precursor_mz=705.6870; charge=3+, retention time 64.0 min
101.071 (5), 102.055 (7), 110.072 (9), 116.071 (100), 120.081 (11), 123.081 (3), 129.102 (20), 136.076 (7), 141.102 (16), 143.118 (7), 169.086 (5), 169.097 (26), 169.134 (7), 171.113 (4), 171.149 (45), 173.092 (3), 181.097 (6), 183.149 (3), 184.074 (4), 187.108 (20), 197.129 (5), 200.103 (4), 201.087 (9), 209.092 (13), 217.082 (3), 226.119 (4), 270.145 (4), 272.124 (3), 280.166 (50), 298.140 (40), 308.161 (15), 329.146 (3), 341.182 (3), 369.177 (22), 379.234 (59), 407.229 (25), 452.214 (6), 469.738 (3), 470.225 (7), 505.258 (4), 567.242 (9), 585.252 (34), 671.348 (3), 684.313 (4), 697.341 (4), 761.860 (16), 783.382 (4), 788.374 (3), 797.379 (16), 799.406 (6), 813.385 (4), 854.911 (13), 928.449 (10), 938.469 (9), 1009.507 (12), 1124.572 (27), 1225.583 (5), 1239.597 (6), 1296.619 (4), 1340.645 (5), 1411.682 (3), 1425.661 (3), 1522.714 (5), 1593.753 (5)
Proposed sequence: (-17.03)-QPVVPAEATDPVEQRAQEAP
Probability correct: 99%
Lower-ranked matches: none
Theoretical neutral mass: 2114.0280 Da | Error: +5.3 ppm | Share of listed intensity explained: 75% | Bond coverage: 12 of 19 | Residues the ladder does not order: Q1-P2, P5-E7, P11-V12, R15-E18
Explained peaks: 101.07 -> imm(Q) | 102.06 -> imm(E) | 116.07 -> y1 | 169.10 -> y2-H2O | 169.13 -> internal PV-CO | 173.09 -> internal AT | 181.10 -> a2 | 187.11 -> y2 | 197.13 -> internal PV | 200.10 -> internal AQ | 201.09 -> internal AE | 209.09 -> b2 | 217.08 -> internal TD | 272.12 -> internal AEA | 280.17 -> a3 | 298.14 -> y3-H2O | 308.16 -> b3 | 329.15 -> internal AQE | 369.18 -> internal PAEA | 379.23 -> a4 | 407.23 -> b4 | 470.23 -> internal PAEAT | 505.26 -> y9-H2O(2+) | 585.25 -> internal PAEATD | 671.35 -> y6 | 697.34 -> y13-H2O(2+) | 761.86 -> y14-H2O(2+) | 797.38 -> y15-H2O(2+) | 799.41 -> y7 | 854.91 -> y16(2+) | 928.45 -> y8 | 1009.51 -> y9-H2O | 1124.57 -> y10 | 1239.60 -> y11 | 1340.65 -> y12 | 1411.68 -> y13 | 1522.71 -> y14-H2O | 1593.75 -> y15-H2O

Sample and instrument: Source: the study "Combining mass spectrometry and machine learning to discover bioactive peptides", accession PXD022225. Sample source (organism): Mus musculus. Peptidome map of seven metabolically active mouse tissues (liver, muscle, ileum, brain, pancreas, epididymal and subcutaneous fat) from four diabetes-research mouse groups: leptin receptor-deficient db/db versus db/+ on C57BL/KS, and C57BL/6J on low-fat versus high-fat diet, with 12 animals per group. The data were used to train a machine learning model that ranks candidate bioactive peptides, some of which were then tested for function. Experimental condition: material: brain; strain: C57BL/KS; genotype: Lepr db/+; health: lean control; time: age 15 weeks. The peptides were measured without protease digestion. Which fragmentation method? HCD.